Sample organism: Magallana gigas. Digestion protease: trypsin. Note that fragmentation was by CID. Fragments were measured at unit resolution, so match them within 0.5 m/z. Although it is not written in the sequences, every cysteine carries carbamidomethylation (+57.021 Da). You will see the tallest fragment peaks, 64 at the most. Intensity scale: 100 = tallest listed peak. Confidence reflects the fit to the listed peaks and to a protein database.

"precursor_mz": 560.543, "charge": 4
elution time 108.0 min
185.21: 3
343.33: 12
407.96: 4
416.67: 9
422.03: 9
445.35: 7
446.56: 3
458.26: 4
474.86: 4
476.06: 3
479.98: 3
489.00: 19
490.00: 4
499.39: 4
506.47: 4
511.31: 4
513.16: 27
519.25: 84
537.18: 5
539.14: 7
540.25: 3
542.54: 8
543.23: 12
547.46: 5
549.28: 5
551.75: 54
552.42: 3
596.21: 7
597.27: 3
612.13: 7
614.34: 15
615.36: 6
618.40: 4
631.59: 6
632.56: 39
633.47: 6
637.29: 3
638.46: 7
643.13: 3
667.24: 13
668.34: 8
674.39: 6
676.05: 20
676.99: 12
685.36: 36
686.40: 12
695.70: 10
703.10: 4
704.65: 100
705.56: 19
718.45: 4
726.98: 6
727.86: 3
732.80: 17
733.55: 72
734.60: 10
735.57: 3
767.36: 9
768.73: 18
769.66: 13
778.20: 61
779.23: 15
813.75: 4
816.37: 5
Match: QALDEGAFGSPWIVAHIN(deam)GKK (leaning, 65%)
Neutral mass: 2238.143 Da
Ion assignments: 632.56: y11²⁺, 422.03: y11³⁺, 676.05: y12²⁺, 778.20: y14²⁺, 519.25: y14³⁺, 614.34: b6, 685.36: b7, 343.33: b7²⁺, 489.00: b10²⁺, 704.65: y13²⁺ or y20³⁺, 615.36: b6 M+1, 686.40: b7 M+1